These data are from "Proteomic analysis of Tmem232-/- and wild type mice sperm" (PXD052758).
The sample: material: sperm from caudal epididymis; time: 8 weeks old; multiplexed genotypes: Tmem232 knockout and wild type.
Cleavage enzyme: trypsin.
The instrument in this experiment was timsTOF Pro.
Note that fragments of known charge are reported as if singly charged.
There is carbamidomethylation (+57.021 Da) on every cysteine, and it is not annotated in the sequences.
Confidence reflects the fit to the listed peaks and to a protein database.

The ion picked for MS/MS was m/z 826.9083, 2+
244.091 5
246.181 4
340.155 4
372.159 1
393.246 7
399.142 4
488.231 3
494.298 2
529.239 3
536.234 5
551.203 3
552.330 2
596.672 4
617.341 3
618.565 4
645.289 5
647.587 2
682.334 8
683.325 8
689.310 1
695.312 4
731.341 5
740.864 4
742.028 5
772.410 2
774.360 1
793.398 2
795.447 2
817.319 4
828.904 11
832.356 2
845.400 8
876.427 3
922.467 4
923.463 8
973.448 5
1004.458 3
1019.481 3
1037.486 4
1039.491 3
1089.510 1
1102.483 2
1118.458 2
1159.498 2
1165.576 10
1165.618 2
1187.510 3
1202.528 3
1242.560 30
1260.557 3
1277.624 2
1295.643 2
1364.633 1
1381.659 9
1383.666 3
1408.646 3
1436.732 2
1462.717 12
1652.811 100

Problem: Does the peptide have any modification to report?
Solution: No.

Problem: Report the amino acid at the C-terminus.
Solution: Lysine, i.e. K.

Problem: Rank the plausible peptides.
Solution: TAVSEKDNQEGTFVK
Est. probability: 0.99
Not ruled out: none close

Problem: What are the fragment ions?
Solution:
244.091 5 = unassigned
246.181 4 = y(2)+
340.155 4 = unassigned
372.159 1 = unassigned
393.246 7 = y(3)+
399.142 4 = unassigned
488.231 3 = b(5)+
494.298 2 = y(4)+
529.239 3 = unassigned
536.234 5 = unassigned
551.203 3 = unassigned
552.330 2 = unassigned
596.672 4 = unassigned
617.341 3 = unassigned
618.565 4 = unassigned
645.289 5 = unassigned
647.587 2 = unassigned
682.334 8 = y(12)-H2O++
683.325 8 = unassigned
689.310 1 = unassigned
695.312 4 = b(13)-H2O++
731.341 5 = unassigned
740.864 4 = y(13)++
742.028 5 = unassigned
772.410 2 = unassigned
774.360 1 = unassigned
793.398 2 = unassigned
795.447 2 = unassigned
817.319 4 = unassigned
828.904 11 = unassigned
832.356 2 = unassigned
845.400 8 = b(8)+
876.427 3 = unassigned
922.467 4 = y(8)+
923.463 8 = unassigned
973.448 5 = b(9)+
1004.458 3 = unassigned
1019.481 3 = y(9)-H2O+
1037.486 4 = y(9)+
1039.491 3 = unassigned
1089.510 1 = unassigned
1102.483 2 = b(10)+
1118.458 2 = unassigned
1159.498 2 = unassigned
1165.576 10 = y(10)+
1165.618 2 = unassigned
1187.510 3 = unassigned
1202.528 3 = unassigned
1242.560 30 = b(12)-H2O+
1260.557 3 = b(12)+
1277.624 2 = y(11)-NH3+
1295.643 2 = unassigned
1364.633 1 = y(12)-NH3+
1381.659 9 = y(12)+
1383.666 3 = unassigned
1408.646 3 = unassigned
1436.732 2 = unassigned
1462.717 12 = y(13)-H2O+
1652.811 100 = prec+

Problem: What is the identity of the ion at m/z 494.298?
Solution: The peak at m/z 494.298 comes from y(4)+, that is, the last 4 residues (TFVK), charge 1+.

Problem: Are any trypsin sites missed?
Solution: The missed-cleavage count is 1, with no cut after K6.